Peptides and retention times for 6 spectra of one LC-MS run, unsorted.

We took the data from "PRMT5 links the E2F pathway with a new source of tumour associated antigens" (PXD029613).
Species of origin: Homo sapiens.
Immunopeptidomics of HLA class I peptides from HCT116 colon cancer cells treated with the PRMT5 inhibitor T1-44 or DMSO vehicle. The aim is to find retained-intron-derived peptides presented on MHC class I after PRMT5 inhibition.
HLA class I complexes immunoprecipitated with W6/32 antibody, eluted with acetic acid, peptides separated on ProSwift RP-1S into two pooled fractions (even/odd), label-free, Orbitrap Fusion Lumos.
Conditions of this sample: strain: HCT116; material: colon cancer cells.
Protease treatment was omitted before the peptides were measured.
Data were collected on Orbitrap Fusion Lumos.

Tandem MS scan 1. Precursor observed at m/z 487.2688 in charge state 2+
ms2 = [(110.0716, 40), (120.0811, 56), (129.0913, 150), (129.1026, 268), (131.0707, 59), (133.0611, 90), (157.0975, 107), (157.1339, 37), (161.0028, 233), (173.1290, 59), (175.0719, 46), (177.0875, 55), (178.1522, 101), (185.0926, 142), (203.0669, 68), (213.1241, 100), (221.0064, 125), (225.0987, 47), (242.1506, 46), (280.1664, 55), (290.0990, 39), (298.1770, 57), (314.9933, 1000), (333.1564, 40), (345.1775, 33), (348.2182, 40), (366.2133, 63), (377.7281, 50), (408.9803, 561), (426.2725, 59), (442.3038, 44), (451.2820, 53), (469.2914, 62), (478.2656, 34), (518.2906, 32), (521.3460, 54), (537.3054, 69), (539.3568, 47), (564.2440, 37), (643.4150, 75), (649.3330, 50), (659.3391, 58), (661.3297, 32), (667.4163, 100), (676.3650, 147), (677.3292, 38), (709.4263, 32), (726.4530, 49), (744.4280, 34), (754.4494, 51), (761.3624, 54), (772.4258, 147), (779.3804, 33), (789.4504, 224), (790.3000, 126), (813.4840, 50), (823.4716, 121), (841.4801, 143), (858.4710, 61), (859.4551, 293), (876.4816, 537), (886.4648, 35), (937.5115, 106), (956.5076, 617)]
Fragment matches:
| m/z | ion |
|---|---|
| 133.0611 | y1 |
| 676.3650 | y6 |
| 789.4504 | y7 |
| 876.4816 | y8 |
| 185.0926 | b2 |
| 298.1770 | b3 |
| 426.2725 | b4 |
| 539.3568 | b5 |
| 667.4163 | b6 |
| 754.4494 | b7 |
| 377.7281 | b7^2 |
| 841.4801 | b8 |
| 659.3391 | y6-17 |
| 772.4258 | y7-17 |
| 858.4710 | y8-18 |
| 859.4551 | y8-17 |
| 280.1664 | b3-18 |
| 521.3460 | b5-18 |
| 823.4716 | b8-18 |
| 157.0975 | a2 |
| 726.4530 | a7 |
| 813.4840 | a8 |
| 478.2656 | prec-18^2 |
| 442.3038 | internal SIKL |
Candidate: PSIKLQSSD-(amid)
Estimated probability: 99%
Alternative assignments: none
tR = 34.4 min

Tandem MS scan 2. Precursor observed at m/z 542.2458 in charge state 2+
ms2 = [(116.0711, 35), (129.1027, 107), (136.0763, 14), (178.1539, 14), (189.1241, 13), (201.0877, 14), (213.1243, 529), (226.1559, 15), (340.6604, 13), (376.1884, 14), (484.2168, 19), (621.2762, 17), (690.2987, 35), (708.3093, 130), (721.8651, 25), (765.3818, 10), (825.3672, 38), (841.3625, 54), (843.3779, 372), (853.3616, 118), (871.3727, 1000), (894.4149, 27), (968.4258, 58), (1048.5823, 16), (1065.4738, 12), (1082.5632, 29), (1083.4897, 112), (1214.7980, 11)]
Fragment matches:
| m/z | ion |
|---|---|
| 116.0711 | y1 |
| 213.1243 | y2 |
| 376.1884 | y3 |
| 484.2168 | b4 |
| 621.2762 | b5 |
| 708.3093 | b6 |
| 871.3727 | b7 |
| 968.4258 | b8 |
| 690.2987 | b6-18 |
| 853.3616 | b7-18 |
| 843.3779 | a7 |
| 1083.4897 | prec |
| 136.0763 | immonium Y |
Candidate: (pyro)-QESRHSYPP
Estimated probability: 99%
Alternative assignments: none
tR = 30.6 min

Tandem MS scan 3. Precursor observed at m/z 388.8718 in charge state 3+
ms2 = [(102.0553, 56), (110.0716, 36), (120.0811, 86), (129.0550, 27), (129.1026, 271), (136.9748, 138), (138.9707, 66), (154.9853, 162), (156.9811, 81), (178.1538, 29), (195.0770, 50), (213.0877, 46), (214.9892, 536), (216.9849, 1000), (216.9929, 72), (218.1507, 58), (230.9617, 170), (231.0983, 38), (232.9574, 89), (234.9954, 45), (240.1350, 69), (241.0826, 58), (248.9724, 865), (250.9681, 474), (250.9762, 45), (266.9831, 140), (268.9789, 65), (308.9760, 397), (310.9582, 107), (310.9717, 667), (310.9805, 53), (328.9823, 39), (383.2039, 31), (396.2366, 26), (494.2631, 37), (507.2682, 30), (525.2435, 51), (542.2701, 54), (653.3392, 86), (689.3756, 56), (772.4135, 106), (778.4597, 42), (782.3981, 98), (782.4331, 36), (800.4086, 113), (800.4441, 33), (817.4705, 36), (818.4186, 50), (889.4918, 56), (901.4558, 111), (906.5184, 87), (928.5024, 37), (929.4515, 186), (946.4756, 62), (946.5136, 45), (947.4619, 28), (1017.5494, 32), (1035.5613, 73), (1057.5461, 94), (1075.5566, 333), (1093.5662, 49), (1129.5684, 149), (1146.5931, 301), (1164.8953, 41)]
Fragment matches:
| m/z | ion |
|---|---|
| 218.1507 | y2 |
| 494.2631 | y4 |
| 778.4597 | y6 |
| 906.5184 | y7 |
| 1035.5613 | y8 |
| 818.4186 | b6 |
| 947.4619 | b7 |
| 1075.5566 | b8 |
| 889.4918 | y7-17 |
| 1017.5494 | y8-18 |
| 241.0826 | b2-18 |
| 525.2435 | b4-18 |
| 653.3392 | b5-18 |
| 800.4086 | b6-18 |
| 929.4515 | b7-18 |
| 1057.5461 | b8-18 |
| 102.0553 | a1 |
| 231.0983 | a2 |
| 120.0811 | immonium F |
Candidate: EEQRKFEKA
Estimated probability: 99%
Alternative assignments: none
tR = 22.6 min

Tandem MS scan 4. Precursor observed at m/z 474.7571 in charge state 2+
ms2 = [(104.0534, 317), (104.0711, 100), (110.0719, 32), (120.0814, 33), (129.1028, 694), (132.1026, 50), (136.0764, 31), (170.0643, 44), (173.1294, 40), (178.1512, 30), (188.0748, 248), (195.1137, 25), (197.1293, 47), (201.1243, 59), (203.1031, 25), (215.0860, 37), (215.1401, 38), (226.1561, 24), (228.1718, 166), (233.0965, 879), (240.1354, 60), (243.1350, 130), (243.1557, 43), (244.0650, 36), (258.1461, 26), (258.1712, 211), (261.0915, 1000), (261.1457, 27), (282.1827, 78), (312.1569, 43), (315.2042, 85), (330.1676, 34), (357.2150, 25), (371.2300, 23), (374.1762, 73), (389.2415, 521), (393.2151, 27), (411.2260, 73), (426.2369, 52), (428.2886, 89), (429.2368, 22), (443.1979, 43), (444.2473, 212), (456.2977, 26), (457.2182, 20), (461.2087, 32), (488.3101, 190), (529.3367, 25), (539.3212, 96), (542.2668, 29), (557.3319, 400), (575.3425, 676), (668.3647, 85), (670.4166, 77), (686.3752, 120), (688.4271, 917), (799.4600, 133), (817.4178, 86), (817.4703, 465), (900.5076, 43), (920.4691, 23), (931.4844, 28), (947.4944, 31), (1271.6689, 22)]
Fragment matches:
| m/z | ion |
|---|---|
| 132.1026 | y1 |
| 261.1457 | y2 |
| 389.2415 | y3 |
| 488.3101 | y4 |
| 575.3425 | y5 |
| 688.4271 | y6 |
| 817.4703 | y7 |
| 261.0915 | b2 |
| 374.1762 | b3 |
| 461.2087 | b4 |
| 817.4178 | b7 |
| 243.1350 | y2-18 |
| 371.2300 | y3-18 |
| 557.3319 | y5-18 |
| 670.4166 | y6-18 |
| 799.4600 | y7-18 |
| 443.1979 | b4-18 |
| 542.2668 | b5-18 |
| 233.0965 | a2 |
| 173.1294 | internal IS-28 |
| 201.1243 | internal IS |
| 228.1718 | internal VK |
| 240.1354 | internal KE-18 |
| 258.1461 | internal KE |
| 312.1569 | internal EIS-18 |
| 315.2042 | internal SVK |
| 330.1676 | internal EIS |
| 357.2150 | internal VKE |
| 428.2886 | internal ISVK |
| 429.2368 | internal EISV |
| 444.2473 | internal SVKE |
| 104.0534 | immonium M |
Candidate: MEISVKEL
Estimated probability: 99%
Alternative assignments: none
tR = 58.9 min

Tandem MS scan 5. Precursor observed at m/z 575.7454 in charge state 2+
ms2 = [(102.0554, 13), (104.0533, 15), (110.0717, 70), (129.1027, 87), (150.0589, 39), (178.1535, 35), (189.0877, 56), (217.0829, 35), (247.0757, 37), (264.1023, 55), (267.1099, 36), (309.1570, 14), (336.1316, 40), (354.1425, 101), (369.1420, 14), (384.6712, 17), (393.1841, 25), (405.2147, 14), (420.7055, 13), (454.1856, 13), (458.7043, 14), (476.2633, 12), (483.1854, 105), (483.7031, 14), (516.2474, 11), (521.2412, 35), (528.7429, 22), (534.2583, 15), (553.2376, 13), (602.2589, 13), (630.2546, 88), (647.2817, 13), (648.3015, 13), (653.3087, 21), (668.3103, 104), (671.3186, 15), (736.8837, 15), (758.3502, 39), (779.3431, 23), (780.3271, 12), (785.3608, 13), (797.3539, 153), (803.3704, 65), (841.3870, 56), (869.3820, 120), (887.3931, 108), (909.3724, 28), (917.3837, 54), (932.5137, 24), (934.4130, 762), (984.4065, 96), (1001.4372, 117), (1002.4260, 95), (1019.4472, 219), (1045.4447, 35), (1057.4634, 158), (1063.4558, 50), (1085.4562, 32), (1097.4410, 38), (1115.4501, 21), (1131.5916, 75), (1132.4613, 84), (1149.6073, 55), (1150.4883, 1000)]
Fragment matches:
| m/z | ion |
|---|---|
| 150.0589 | y1 |
| 264.1023 | y2 |
| 521.2412 | y4 |
| 668.3103 | y5 |
| 797.3539 | y6 |
| 934.4130 | y7 |
| 1063.4558 | y8 |
| 217.0829 | b2 |
| 354.1425 | b3 |
| 483.1854 | b4 |
| 630.2546 | b5 |
| 758.3502 | b6 |
| 887.3931 | b7 |
| 1001.4372 | b8 |
| 247.0757 | y2-17 |
| 779.3431 | y6-18 |
| 780.3271 | y6-17 |
| 917.3837 | y7-17 |
| 458.7043 | y7-18^2 |
| 1045.4447 | y8-18 |
| 336.1316 | b3-18 |
| 869.3820 | b7-18 |
| 984.4065 | b8-17 |
| 189.0877 | a2 |
| 602.2589 | a5 |
| 1150.4883 | prec |
| 267.1099 | internal EH |
| 405.2147 | internal EFK |
| 534.2583 | internal EFKE |
| 102.0554 | immonium E |
| 104.0533 | immonium M |
| 110.0717 | immonium H |
Candidate: SEHEFKENM
Estimated probability: 99%
Alternative assignments: none
tR = 31.2 min

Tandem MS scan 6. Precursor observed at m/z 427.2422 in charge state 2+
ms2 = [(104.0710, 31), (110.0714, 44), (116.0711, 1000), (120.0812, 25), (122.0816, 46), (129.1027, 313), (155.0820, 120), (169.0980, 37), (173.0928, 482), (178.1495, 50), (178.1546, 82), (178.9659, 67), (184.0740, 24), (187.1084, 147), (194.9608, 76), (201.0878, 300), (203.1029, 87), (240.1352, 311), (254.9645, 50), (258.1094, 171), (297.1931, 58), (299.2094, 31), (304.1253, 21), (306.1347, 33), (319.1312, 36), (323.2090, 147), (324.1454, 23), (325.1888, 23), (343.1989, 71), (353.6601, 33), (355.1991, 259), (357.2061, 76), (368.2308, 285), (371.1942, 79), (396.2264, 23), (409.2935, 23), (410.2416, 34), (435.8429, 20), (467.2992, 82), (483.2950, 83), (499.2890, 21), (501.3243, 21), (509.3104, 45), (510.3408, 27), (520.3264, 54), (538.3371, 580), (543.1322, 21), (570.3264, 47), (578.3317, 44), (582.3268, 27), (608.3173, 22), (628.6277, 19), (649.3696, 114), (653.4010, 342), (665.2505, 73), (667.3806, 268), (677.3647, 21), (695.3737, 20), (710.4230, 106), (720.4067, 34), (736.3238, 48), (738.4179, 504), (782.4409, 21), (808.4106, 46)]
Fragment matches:
| m/z | ion |
|---|---|
| 116.0711 | y1 |
| 187.1084 | y2 |
| 355.1991 | y4 |
| 483.2950 | y5 |
| 653.4010 | y7 |
| 782.4409 | y8 |
| 201.0878 | b2 |
| 258.1094 | b3 |
| 371.1942 | b4 |
| 499.2890 | b5 |
| 667.3806 | b7 |
| 738.4179 | b8 |
| 169.0980 | y2-18 |
| 240.1352 | y3-18 |
| 578.3317 | b6-18 |
| 649.3696 | b7-18 |
| 325.1888 | b7-18^2 |
| 720.4067 | b8-18 |
| 173.0928 | a2 |
| 343.1989 | a4 |
| 710.4230 | a8 |
| 297.1931 | internal KPA |
| 299.2094 | internal GLK |
| 368.2308 | internal KPAA |
Candidate: AEGLKPAAP
Estimated probability: 99%
Alternative assignments: none
tR = 35.2 min